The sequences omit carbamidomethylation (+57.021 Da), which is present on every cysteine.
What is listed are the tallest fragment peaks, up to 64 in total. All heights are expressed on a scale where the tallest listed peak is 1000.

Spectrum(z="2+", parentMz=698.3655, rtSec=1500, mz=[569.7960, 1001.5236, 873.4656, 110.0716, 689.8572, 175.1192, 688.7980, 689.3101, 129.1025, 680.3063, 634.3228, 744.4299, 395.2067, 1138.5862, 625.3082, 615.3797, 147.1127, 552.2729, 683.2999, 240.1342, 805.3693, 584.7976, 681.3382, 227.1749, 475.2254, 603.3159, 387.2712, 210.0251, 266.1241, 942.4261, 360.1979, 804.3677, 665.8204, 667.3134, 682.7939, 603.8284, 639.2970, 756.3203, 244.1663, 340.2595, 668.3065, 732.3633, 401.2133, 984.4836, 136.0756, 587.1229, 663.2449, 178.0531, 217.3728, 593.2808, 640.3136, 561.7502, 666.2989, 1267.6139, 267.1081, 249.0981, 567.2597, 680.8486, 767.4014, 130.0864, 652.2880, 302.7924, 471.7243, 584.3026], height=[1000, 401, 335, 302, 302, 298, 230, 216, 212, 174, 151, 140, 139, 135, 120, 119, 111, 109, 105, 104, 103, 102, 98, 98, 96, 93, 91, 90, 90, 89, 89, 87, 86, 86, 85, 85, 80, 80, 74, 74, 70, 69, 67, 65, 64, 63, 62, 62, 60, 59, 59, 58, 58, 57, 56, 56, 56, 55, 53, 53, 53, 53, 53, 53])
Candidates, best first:
- KEHQEEVEVLR	99%
Modified residues: none; Molecular formula: C59H98N18O21; Calculated monoisotopic mass: 1394.7154 Da; Precursor error: +0.8 ppm; Explained intensity: 49%; Bond coverage: 8 of 10; Observed mass: 1394.716 Da
Peak labels: y9++ 569.7960, y8 1001.5236, y7 873.4656, imm(H) 110.0716, precursor-NH3++ 689.8572, y1 175.1192, y10++ 634.3228, y6 744.4299, b3 395.2067, y9 1138.5862, y10-H2O++ 625.3082, y5 615.3797, b2-H2O 240.1342, y3 387.2712, internal HQ 266.1241, y10 1267.6139, internal EH 267.1081, internal EH-H2O 249.0981

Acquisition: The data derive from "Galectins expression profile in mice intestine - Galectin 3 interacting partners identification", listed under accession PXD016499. Source organism: Mus musculus. The sample: strain: C57BL/6; material: jejunum enterocytes. The protease used was trypsin. Fragmented by HCD.